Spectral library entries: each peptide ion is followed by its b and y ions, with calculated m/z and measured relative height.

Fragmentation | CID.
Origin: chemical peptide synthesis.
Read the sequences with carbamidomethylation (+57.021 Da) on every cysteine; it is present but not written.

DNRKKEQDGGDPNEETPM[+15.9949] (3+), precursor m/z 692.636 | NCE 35
mz:907.401; height:100; ann:b16^2 | mz:622.239; height:51; ann:y5 | mz:622.287; height:51; ann:b11^2 | mz:670.813; height:41; ann:b12^2 | mz:263.106; height:34; ann:y2 | mz:856.877; height:26; ann:b15^2 |
mz:833.335; height:20; ann:y7 | mz:507.752; height:19; ann:b8^2 | mz:792.356; height:10; ann:b14^2 | mz:642.368; height:10; ann:b5 | mz:736.282; height:9; ann:y6 | mz:899.469; height:7; ann:b7 |
mz:727.835; height:7; ann:b13^2 | mz:923.915; height:4; ann:y16^2 | mz:450.238; height:4; ann:b7^2 | mz:364.154; height:4; ann:y3 | mz:514.273; height:3; ann:b4 | mz:1062.404; height:3; ann:y10 |
mz:1243.566; height:2; ann:b11 | mz:1014.496; height:1; ann:b8 | mz:948.362; height:1; ann:y8 | mz:321.688; height:1; ann:b5^2 | mz:536.263; height:1; ann:b9^2 | mz:1071.518; height:1; ann:b9 |
mz:230.077; height:1; ann:b2 | mz:1177.431; height:1; ann:y11 | mz:1128.539; height:1; ann:b10 | mz:1340.619; height:1; ann:b12

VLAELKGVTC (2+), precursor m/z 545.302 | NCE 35
mz:877.445; height:100; ann:y8 | mz:810.508; height:67; ann:b8 | mz:280.096; height:46; ann:y2 | mz:911.556; height:33; ann:b9 | mz:213.160; height:26; ann:b2 | mz:677.365; height:26; ann:y6 |
mz:526.324; height:22; ann:b5 | mz:564.281; height:22; ann:y5 | mz:436.186; height:21; ann:y4 | mz:806.408; height:18; ann:y7 | mz:413.239; height:16; ann:b4 | mz:654.419; height:15; ann:b6 |
mz:179.048; height:12; ann:y1 | mz:495.768; height:8; ann:y9^2 | mz:439.226; height:8; ann:y8^2 | mz:284.197; height:7; ann:b3 | mz:456.282; height:3; ann:b9^2 | mz:990.529; height:2; ann:y9 |
mz:711.440; height:1; ann:b7 | mz:403.707; height:1; ann:y7^2 | mz:379.165; height:1; ann:y3 | mz:356.224; height:1; ann:b7^2 | mz:339.186; height:1; ann:y6^2

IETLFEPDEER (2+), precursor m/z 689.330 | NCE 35
mz:645.284; height:100; ann:y5 | mz:921.395; height:93; ann:y7 | mz:774.326; height:83; ann:y6 | mz:1135.527; height:46; ann:y9 | mz:733.377; height:38; ann:b6 | mz:604.334; height:28; ann:b5 |
mz:568.267; height:26; ann:y9^2 | mz:344.182; height:17; ann:b3 | mz:1034.479; height:16; ann:y8 | mz:457.266; height:14; ann:b4 | mz:243.134; height:11; ann:b2 | mz:632.788; height:4; ann:y10^2 |
mz:304.162; height:4; ann:y2 | mz:1074.499; height:3; ann:b9 | mz:433.204; height:3; ann:y3 | mz:461.201; height:3; ann:y7^2 | mz:548.231; height:2; ann:y4 | mz:1203.542; height:2; ann:b10 |
mz:945.456; height:2; ann:b8 | mz:830.429; height:1; ann:b7 | mz:1264.569; height:1; ann:y10 | mz:517.743; height:1; ann:y8^2